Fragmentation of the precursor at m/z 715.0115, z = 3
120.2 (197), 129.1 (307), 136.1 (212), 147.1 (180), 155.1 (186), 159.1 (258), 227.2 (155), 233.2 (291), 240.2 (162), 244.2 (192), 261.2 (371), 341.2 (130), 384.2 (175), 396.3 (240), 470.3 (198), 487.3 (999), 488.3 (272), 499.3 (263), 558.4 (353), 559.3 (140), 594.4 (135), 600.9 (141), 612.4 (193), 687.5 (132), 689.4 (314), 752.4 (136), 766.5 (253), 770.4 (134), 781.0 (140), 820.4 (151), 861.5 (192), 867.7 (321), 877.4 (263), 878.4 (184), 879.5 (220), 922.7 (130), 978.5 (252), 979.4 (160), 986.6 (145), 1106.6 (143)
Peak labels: 129.1 y1-18; 147.1 y1; 159.1 b2; 244.2 y2-17 or y4(2+); 261.2 y2; 396.3 b5-18; 470.3 y4-17; 487.3 y4; 488.3 y4 isotope; 558.4 y5; 559.3 y5 isotope; 687.5 y13(2+); 689.4 y6; 752.4 b8-18; 770.4 b8; 820.4 y7; 877.4 y8; 878.4 y8 isotope; 978.5 y9; 979.4 y9 isotope; 1106.6 y10
Leading candidate: ASPGTQDLPGIQTGMMAPENK - confident, 99%
PTMs: none
Calculated mass: 2142.0085 Da
Mass error: +1.9 ppm
Bond coverage: 11 of 20
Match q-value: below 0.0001
Organism: Mus musculus
Neutral mass: 2142.013 Da

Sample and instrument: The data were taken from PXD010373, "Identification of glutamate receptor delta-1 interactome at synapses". Sample species: Mus musculus. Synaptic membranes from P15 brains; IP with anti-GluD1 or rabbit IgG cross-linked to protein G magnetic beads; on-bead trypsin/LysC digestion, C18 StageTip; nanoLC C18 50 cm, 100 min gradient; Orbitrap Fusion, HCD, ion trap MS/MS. Experimental condition: strain: Swiss; material: brain synaptic membrane fraction; time: postnatal day 15; extract: immunoprecipitation, on-bead tryptic digest. The digesting enzyme was trypsin. Data were collected with HCD fragmentation on Orbitrap Fusion Lumos. Expect fragment mass errors of up to 0.5 m/z.